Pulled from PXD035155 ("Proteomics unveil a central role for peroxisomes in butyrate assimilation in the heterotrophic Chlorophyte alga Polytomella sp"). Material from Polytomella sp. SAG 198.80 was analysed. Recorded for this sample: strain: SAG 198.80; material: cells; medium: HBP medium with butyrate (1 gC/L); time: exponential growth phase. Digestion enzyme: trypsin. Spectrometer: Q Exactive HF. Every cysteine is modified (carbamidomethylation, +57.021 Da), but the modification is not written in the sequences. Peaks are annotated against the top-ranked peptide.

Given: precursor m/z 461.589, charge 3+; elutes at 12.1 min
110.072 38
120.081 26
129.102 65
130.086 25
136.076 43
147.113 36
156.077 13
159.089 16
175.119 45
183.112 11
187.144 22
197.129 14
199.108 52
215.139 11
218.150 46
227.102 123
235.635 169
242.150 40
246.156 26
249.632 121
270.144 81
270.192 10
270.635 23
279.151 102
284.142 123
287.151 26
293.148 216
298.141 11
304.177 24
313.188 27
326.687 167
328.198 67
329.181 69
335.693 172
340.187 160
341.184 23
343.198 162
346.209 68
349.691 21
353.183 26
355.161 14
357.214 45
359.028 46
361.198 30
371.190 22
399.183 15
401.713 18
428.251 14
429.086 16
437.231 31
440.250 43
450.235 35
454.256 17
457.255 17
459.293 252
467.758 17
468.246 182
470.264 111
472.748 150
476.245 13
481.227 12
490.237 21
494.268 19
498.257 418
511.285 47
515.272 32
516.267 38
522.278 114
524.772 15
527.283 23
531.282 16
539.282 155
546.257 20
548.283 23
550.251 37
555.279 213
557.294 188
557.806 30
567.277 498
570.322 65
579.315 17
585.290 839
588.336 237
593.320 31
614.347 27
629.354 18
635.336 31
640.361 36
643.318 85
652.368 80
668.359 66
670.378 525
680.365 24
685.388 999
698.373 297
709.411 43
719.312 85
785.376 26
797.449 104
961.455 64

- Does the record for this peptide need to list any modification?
  Modifications to report: none.

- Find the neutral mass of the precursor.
  Neutral mass: 1381.745 Da; formula: (m/z − 1.00728) × 3.

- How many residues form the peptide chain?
  A total of 12 residues.

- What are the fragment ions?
    685.39 y6
  585.29 b5
  670.38 a6
  567.28 b5-18
  498.26 b4
  698.37 b6
  459.29 y4
  588.34 y5
  293.15 b5(2+)
  557.29 a5
  468.25 internal-PELQ
  343.20 y6(2+)
  340.19 internal-IPE
  539.28 internal-PELQA
  227.10 internal-PE
  284.14 b5-18(2+)
  249.63 b4(2+)
  470.26 a4
  329.18 y3-17
  346.21 y3
  328.20 y3-18
  668.36 y6-17
  129.10 y1-18
  570.32 y5-18
  199.11 internal-PE-28
  218.15 y2
  242.15 internal-LQ
  110.07 imm(H)
  147.11 y1
  361.20 b3
  313.19 internal-LQA
  287.15 b2-17
  120.08 imm(F)
  353.18 internal-ELQ-18
  130.09 y1-17
  304.18 b2
  680.37 b6-18
  371.19 internal-ELQ
  349.69 b6(2+)
  481.23 b4-17

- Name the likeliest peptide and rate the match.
  1. FRGHSIPELQAK [99%]

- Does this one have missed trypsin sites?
  Missed cleavages: 1; C-terminal to R2.